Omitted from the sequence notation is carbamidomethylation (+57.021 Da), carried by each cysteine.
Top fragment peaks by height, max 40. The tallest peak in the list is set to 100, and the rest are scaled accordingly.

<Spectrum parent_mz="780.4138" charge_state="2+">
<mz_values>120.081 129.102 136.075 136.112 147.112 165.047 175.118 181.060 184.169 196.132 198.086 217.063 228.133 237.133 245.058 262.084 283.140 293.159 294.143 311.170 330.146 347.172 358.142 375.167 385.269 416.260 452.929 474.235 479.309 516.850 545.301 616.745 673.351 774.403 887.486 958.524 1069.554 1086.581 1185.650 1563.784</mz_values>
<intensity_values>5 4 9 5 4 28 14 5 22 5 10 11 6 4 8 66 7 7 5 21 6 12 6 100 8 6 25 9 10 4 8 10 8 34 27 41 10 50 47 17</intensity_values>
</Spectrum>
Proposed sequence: M(+15.99)NIVQAITQEQLR (0.99)
Formula: C65H114N20O22S | Calculated monoisotopic mass: 1558.8137 Da | Measured neutral mass: 1558.813 Da | Order not fixed by the main ion series: M1-N2, Q11-L12
Assignments:
175.118: y1
198.086: b2-CH4SO
228.133: internal NI
245.058: b2-NH3
262.084: b2
311.170: b3-CH4SO
347.172: a3
358.142: b3-NH3
375.167: b3
416.260: y3
474.235: b4
545.301: y4
673.351: y5
774.403: y6
887.486: y7
958.524: y8
1069.554: y9-NH3
1086.581: y9
1185.650: y10

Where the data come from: The sample was digested using trypsin. Acquisition instrument: Q Exactive. The software merged each recognised isotope cluster into one peak at charge 1.